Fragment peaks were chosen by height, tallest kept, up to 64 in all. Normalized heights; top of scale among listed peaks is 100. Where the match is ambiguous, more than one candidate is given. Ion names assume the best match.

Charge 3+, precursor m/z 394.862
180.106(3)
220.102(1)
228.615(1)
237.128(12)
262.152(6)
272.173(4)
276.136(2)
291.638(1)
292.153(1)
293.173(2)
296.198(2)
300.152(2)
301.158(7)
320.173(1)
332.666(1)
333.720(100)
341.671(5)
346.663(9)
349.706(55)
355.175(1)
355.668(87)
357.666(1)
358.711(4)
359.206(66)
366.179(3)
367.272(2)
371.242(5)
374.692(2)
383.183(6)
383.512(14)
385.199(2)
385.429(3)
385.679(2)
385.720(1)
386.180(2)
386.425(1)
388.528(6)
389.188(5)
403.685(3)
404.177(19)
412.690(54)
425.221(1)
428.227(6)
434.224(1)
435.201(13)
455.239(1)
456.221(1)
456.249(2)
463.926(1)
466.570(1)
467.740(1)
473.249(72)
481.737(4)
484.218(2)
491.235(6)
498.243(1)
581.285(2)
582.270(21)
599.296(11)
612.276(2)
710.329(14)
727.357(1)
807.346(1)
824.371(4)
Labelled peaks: y3²⁺ 180.106 | y4-NH3²⁺ 228.615 | y4²⁺ 237.128 | y2 262.152 | internal FQ 276.136 | b4²⁺ 291.638 | y5-H2O²⁺ 292.153 | y5²⁺ 301.158 | b2 320.173 | b5-H2O²⁺ 346.663 | b5²⁺ 355.668 | y3 359.206 | y6-NH3²⁺ 366.179 | y6²⁺ 374.692 | precursor-NH3³⁺ 389.188 | b6-H2O²⁺ 403.685 | b6-NH3²⁺ 404.177 | b6²⁺ 412.690 | b3 435.201 | y4-H2O 455.239 | y4-NH3 456.221 | y4 473.249 | b4 582.270 | b5 710.329 | b6-NH3 807.346 | b6 824.371
Peptide candidates:
- RYDFQNPSR (prob. 0.99)
Mods: none; Elemental formula: C51H75N17O16; Calculated mass: 1181.5578 Da; Share of listed intensity explained: 61%; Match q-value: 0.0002; Species: Mus musculus; Order taken from the database: R1-Y2, S8-R9

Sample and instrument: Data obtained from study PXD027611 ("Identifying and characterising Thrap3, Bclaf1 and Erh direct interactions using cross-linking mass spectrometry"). In terms of species, the sample is from Mus musculus. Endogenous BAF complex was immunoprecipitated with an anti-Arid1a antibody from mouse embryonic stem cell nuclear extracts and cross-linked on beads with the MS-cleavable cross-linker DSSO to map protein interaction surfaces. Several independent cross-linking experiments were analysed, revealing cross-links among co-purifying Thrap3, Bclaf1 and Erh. Conditions of this sample: strain: mouse embryonic stem cells; material: nuclear extract; treatment: DSSO cross-linking; extract: anti-ARID1A immunoprecipitation, high-pH reversed-phase fractionated. The peptides come from proteins digested with trypsin. The mass spectrometer used was Orbitrap Fusion Lumos, with CID as the fragmentation method.